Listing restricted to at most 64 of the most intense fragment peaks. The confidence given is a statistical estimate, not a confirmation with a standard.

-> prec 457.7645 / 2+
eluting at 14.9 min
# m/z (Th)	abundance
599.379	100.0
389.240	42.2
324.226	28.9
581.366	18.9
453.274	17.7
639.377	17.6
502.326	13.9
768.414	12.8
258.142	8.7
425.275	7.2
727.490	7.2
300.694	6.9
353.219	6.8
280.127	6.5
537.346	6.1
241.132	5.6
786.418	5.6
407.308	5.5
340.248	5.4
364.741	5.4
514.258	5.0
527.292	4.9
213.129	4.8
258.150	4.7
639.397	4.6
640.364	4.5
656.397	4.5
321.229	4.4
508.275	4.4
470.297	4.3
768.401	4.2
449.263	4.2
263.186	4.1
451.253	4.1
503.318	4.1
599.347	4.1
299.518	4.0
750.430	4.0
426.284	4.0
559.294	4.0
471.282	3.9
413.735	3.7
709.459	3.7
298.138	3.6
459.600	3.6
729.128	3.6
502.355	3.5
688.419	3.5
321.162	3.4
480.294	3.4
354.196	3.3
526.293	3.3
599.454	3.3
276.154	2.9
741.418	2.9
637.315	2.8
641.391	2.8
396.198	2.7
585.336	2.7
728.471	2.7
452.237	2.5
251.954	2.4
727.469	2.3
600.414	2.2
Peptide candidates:
#1 DSIPLLEK - toss-up, 50%
#2 DSIPIIEK - toss-up, 50%
These differ only by I and L, which have the same mass.
Neutral mass: 913.514 Da
Ion assignments for the first candidate:
  258.142 y2-H2O
  276.154 y2
  298.138 b3-H2O
  389.240 y3
  453.274 int(PLLE)
  502.326 y4
  508.275 b5-H2O
  526.293 b5
  581.366 y5-H2O
  599.379 y5
  639.377 b6
  768.414 b7

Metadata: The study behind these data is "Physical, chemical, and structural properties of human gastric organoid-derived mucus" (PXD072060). Species listed for the study: Homo sapiens and Sus scrofa domesticus. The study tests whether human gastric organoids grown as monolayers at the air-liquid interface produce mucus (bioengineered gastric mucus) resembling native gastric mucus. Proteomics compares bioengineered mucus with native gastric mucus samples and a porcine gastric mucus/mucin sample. Peptides were generated by digestion with trypsin. Mass spectrometer: Bruker Daltonics timsTOF series.